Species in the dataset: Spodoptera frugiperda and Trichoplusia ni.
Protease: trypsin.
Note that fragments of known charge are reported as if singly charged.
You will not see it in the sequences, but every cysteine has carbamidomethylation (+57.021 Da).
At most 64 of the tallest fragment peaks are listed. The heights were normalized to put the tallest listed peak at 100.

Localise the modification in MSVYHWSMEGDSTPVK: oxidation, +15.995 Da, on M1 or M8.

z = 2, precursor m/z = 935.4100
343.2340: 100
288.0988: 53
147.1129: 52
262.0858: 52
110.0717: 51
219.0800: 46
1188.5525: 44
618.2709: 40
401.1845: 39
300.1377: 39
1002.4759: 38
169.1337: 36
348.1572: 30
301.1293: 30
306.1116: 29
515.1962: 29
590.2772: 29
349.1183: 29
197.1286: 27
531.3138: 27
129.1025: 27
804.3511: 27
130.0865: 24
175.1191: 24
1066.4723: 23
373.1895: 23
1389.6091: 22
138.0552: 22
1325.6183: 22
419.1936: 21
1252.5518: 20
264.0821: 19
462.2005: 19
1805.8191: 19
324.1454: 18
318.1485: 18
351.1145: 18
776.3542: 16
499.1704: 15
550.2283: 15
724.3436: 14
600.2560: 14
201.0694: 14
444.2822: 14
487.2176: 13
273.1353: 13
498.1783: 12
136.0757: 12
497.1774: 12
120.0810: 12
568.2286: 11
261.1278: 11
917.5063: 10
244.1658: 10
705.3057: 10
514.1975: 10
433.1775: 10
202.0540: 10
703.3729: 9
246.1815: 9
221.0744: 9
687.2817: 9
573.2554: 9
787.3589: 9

MSVYHWSM(+15.99)EGDSTPVK, modified at M8. Modification at M8 explains b2 at 219.0800, b5 at 618.2709 and b6 at 804.3511; modification at M1 does not.

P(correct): 0.99
Ion assignments: 110.07 = H immonium | 129.10 = y1-H2O | 130.09 = y1-NH3 | 136.08 = Y immonium | 147.11 = y1 | 201.07 = b2-H2O | 219.08 = b2 | 246.18 = y2 | 300.14 = b3-H2O | 318.15 = b3 | 343.23 = y3 | 444.28 = y4 | 531.31 = y5 | 590.28 = a5 | 600.26 = b5-H2O | 618.27 = b5 | 776.35 = a6 | 804.35 = b6 | 1002.48 = y10-CH4SO | 1066.47 = y10 | 1188.55 = y11-CH4SO | 1252.55 = y11 | 1325.62 = y12-CH4SO | 1389.61 = y12